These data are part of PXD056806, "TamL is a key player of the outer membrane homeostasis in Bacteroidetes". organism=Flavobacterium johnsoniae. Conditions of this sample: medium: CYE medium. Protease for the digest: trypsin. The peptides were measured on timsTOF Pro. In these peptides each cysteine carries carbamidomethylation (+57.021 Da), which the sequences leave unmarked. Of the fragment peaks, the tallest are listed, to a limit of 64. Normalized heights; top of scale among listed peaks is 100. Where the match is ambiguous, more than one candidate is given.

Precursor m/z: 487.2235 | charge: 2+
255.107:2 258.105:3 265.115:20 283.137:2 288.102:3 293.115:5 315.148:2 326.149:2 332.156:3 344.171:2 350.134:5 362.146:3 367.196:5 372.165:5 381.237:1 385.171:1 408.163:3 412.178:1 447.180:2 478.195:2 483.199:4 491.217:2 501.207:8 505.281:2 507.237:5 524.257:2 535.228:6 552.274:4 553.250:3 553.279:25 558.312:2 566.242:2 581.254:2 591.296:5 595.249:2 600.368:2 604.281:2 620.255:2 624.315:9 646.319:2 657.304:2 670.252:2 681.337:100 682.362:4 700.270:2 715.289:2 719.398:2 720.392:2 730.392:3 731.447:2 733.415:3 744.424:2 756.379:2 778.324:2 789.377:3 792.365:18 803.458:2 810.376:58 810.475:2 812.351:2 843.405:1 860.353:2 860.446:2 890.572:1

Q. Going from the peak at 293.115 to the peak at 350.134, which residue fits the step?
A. The interval measures 57.019 and matches glycine (G), residue mass 57.021.

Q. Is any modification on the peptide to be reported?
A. No modifications to list.

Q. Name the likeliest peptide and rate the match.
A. YEGAWGYK
Est. probability: 99%
Other possibilities: none

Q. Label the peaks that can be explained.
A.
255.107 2 ?
258.105 3 ?
265.115 20 a2
283.137 2 ?
288.102 3 ?
293.115 5 b2
315.148 2 int. GAW
326.149 2 ?
332.156 3 ?
344.171 2 ?
350.134 5 b3
362.146 3 ?
367.196 5 y3
372.165 5 int. GAWG
381.237 1 ?
385.171 1 ?
408.163 3 ?
412.178 1 ?
447.180 2 ?
478.195 2 ?
483.199 4 ?
491.217 2 ?
501.207 8 ?
505.281 2 ?
507.237 5 ?
524.257 2 ?
535.228 6 ?
552.274 4 ?
553.250 3 ?
553.279 25 y4
558.312 2 ?
566.242 2 ?
581.254 2 ?
591.296 5 ?
595.249 2 ?
600.368 2 ?
604.281 2 ?
620.255 2 ?
624.315 9 y5
646.319 2 ?
657.304 2 ?
670.252 2 ?
681.337 100 y6
682.362 4 ?
700.270 2 ?
715.289 2 ?
719.398 2 ?
720.392 2 ?
730.392 3 ?
731.447 2 ?
733.415 3 ?
744.424 2 ?
756.379 2 ?
778.324 2 ?
789.377 3 ?
792.365 18 y7-H2O
803.458 2 ?
810.376 58 y7
810.475 2 ?
812.351 2 ?
843.405 1 ?
860.353 2 ?
860.446 2 ?
890.572 1 ?

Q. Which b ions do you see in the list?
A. b2 and b3.

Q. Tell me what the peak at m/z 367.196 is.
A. m/z 367.196 is assigned as y3, that is, the last 3 residues (GYK), charge 1+.

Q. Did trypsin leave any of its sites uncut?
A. It has none.

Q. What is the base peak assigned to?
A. Peak m/z 681.337 -> y6: the last 6 residues (GAWGYK), charge 1+.